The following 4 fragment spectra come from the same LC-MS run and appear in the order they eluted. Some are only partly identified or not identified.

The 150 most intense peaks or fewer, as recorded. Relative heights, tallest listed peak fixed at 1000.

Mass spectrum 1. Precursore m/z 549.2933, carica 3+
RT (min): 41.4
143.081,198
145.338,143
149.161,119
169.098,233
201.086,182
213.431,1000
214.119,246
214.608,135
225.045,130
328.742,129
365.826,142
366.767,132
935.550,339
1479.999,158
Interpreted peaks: 935.550 y9 | 214.119 b3 | 143.081 b2
Top hit: AAAEPAEAPTLAGHALR
Certainty: 60%
Other candidates: something unlisted [40%]

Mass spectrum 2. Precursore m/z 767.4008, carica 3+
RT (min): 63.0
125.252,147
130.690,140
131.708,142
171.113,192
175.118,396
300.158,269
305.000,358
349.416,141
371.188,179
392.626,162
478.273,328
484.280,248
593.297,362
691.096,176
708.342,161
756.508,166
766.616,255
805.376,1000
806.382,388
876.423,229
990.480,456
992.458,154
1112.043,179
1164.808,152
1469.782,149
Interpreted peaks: 805.376 y7 | 990.480 y9 | 175.118 y1 | 806.382 y7 M+1 | 593.297 y5 | 478.273 y4 | 300.158 b3 | 484.280 b5 | 876.423 y8 | 171.113 b2 | 708.342 y6
Top hit: LGELAIGGTAVGTGLNAPDDFGVR
Certainty: 90%
Mods: none | Share of listed intensity explained: 62% | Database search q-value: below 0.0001 | Taxon: Mycobacterium tuberculosis | Order taken from the database: L1-G2, L4-A5, I6-L15, F21-V23

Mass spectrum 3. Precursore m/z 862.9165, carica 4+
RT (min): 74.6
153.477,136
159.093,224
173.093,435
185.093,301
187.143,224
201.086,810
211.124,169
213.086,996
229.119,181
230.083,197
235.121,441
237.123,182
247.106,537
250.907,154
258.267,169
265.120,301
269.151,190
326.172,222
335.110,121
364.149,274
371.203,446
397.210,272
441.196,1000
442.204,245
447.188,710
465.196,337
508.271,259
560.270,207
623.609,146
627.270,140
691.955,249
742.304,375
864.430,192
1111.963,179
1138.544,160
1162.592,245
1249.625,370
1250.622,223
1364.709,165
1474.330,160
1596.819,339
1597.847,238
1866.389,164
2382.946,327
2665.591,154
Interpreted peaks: 441.196 int(PDLD) | 201.086 b2 | 447.188 b4-H2O | 371.203 y3 | 173.093 a2 | 742.304 int(PDLDWD) | 1249.625 y11 | 1596.819 y14 | 465.196 b4 | 364.149 b3 | 442.204 int(PDLD) M+1 | 1162.592 y10 | 159.093 immonium W | 1250.622 y11 M+1 | 326.172 int(LPD) | 560.270 b5-H2O
Top hit: AEYTLPDLDWDYGALEPHISGQINELHHSK
Certainty: 90%
Mods: none | Share of listed intensity explained: 48% | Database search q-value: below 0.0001 | Taxon: Mycobacterium tuberculosis | Order taken from the database: A1-E2, L5-E16, P17-I19, G21-H27, H28-K30

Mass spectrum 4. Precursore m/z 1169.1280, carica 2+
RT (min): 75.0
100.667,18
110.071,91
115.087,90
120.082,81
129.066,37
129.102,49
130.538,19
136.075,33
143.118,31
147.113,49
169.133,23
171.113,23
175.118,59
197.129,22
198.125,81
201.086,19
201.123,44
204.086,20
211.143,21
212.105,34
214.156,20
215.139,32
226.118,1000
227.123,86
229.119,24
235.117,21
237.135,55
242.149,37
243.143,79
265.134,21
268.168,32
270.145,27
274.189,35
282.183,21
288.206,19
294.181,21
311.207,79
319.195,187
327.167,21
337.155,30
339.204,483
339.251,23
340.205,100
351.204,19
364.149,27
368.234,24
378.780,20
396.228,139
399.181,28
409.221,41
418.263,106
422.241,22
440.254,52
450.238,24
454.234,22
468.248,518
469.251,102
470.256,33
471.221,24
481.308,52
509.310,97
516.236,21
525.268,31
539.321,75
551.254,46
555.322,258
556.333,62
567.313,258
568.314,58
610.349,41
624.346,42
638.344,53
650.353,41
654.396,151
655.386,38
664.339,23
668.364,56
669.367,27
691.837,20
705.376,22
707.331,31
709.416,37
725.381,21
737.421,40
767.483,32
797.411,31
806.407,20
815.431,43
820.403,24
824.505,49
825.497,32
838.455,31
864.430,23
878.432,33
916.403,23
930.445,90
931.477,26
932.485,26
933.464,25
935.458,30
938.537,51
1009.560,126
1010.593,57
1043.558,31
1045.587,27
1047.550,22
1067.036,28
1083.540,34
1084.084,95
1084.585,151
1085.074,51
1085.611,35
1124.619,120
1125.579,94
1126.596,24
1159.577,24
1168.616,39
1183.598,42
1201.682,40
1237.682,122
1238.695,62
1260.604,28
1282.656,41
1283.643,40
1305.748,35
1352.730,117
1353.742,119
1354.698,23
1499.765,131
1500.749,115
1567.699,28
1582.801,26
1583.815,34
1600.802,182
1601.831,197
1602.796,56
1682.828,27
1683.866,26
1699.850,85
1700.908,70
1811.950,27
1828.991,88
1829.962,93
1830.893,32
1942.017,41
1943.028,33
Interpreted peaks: 468.248 int(PQIE) | 339.204 int(IPQ) | 567.313 int(PQIEV) | 555.322 y5 | 319.195 y3 | 1600.802 y15 | 654.396 y6 | 1084.585 y20++ M+1 | 396.228 b4 | 1499.765 y14 | 1009.560 y10 | 1237.682 y12 | 1124.619 y11 | 1353.742 y13 M+1 | 1352.730 y13 | 418.263 y4 | 469.251 int(PQIE) M+1 | 340.205 int(IPQ) M+1 | 509.310 b5 | 1084.084 y20++ | 110.071 immonium H | 120.082 immonium F | 1238.695 y12 M+1 | 568.314 int(PQIEV) M+1 | 668.364 int(PQIEVT) | 638.344 b6 | 938.537 y9 | 824.505 y8 | 147.113 y1 | 129.102 y1-H2O | 201.123 y2-NH3 | 610.349 y12-H2O++ | 409.221 int(HVTA) | 1942.017 y18 | 737.421 b7 | 1583.815 y15-NH3 | 1083.540 b10-NH3 | 470.256 int(PQIE) M+2 | 1943.028 y18 M+1 | 268.168 b3 | 767.483 y7 | 838.455 b8 | 143.118 a2 | 364.149 int(TFD) | 669.367 int(PQIEVT) M+1 | 1811.950 y17-NH3 | 1683.866 b16 | 1582.801 y15-H2O | 171.113 b2
Top hit: GIPQIEVTFDIDANGIVHVTAK
Certainty: 99%
Mods: none | Share of listed intensity explained: 50% | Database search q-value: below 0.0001 | Taxon: Mycobacterium tuberculosis | Order taken from the database: G1-I2, T20-A21

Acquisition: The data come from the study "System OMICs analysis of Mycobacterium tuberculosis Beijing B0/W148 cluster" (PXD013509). Sample: Mycobacterium tuberculosis. Proteogenomic and multi-omics characterisation of Mycobacterium tuberculosis strain RUS_B0, a representative of the Beijing B0/W148 cluster, compared with reference strain H37Rv. Label-free proteomics of cultured cells was combined with genome and RNA-seq data to find expression differences, correct gene start sites and identify new genes; the H37Rv proteome came from a separate dataset. Cells grown statically in Middlebrook 7H9 with OADC, bead-beating lysis, SDS/DTT, 1D SDS-PAGE, in-gel trypsin digestion (fractionated or total load), C18 cleanup; nano-LC C18 with Q Exactive HF, data-dependent top-25 HCD. Conditions of this sample: material: cells; medium: Middlebrook 7H9 with OADC; extract: whole-cell lysate, in-gel trypsin digest. Proteins were digested with trypsin.